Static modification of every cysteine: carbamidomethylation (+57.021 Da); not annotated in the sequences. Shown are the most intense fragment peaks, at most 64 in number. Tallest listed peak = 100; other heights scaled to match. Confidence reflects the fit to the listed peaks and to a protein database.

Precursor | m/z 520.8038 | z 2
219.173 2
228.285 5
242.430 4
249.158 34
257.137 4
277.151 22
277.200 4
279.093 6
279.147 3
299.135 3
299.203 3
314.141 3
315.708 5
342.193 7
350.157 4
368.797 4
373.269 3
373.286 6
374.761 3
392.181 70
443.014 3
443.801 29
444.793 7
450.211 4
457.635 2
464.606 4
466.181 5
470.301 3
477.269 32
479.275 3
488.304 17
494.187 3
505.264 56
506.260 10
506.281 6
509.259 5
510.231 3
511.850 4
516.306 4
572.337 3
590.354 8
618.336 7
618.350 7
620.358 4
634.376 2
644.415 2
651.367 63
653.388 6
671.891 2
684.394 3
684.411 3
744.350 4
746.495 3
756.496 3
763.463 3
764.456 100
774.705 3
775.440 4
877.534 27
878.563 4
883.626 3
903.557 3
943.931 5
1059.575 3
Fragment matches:
y3 +IIK: 373.286
y4 +D: 488.304
y5 +Y: 651.367
y6 +I: 764.456
y7 +L: 877.534
b2 +YL: 277.151
y4-H2O: 470.301
a2: 249.158
internal-YD: 279.093
internal-IYD: 392.181
internal-LIYD: 505.264
Possible peptides: {"YLIYDIIK": "99%"}
Mods: none
Elemental formula: C52H81N9O13
Calculated mass: 1039.5954 Da
Bonds covered: 5 of 7
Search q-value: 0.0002
Source protein: mRNA-capping enzyme (RNGTT, O60942)

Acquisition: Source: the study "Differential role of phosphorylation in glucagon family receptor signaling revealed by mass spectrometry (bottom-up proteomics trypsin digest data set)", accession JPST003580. Taxon: Homo sapiens. Proteins were subjected to digestion with trypsin.